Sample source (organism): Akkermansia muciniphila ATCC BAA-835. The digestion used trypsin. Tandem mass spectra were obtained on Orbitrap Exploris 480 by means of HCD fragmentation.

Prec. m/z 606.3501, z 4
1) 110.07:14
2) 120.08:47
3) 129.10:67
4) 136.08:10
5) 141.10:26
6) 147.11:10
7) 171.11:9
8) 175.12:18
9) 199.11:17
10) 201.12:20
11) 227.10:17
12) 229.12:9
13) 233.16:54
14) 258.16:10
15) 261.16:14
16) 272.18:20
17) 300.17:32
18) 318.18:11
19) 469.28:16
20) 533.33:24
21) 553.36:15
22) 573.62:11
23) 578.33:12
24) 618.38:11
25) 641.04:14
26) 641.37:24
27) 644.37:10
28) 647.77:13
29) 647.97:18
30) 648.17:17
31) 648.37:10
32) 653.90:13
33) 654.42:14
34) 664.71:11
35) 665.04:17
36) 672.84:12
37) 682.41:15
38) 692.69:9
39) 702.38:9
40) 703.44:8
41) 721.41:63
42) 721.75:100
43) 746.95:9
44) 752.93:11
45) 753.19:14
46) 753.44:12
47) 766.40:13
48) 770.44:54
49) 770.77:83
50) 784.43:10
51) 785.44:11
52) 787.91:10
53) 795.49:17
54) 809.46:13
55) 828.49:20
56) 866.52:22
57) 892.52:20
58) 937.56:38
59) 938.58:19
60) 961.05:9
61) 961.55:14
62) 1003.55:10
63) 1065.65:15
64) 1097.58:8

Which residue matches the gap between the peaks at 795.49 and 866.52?
Peak-to-peak difference 71.03; matches alanine (A), residue mass 71.04.

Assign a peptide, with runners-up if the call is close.
IFGLAHQYSVAAVKAALEHIKR
Confidence in the match: 99%

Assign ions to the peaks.
110.07 (immonium H), 120.08 (immonium F), 136.08 (immonium Y), 171.11 (internal-GL), 175.12 (y1), 233.16 (a2), 261.16 (b2), 300.17 (b3-H2O), 318.18 (b3), 469.28 (y8++), 533.33 (y9++), 553.36 (y4), 618.38 (y11++), 641.04 (y17+++), 641.37 (y17+++ M+1), 653.90 (y12++), 664.71 (y18+++), 665.04 (y18+++ M+1), 682.41 (y5), 703.44 (y13++), 721.41 (y20+++), 721.75 (y20+++ M+1), 746.95 (y14++), 770.44 (y21+++), 770.77 (y21+++ M+1), 795.49 (y6), 828.49 (y15++), 866.52 (y7), 892.52 (y16++), 937.56 (y8), 961.05 (y17++), 1065.65 (y9)

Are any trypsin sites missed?
2, C-terminal to K14 and K21.

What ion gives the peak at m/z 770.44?
The identity of the m/z 770.44 peak is y21+++: the last 21 residues (FGLAHQYSVAAVKAALEHIKR), charge 3+.

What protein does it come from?
Uncharacterized protein (Amuc_1731, B2UMJ3), residues 193 to 214.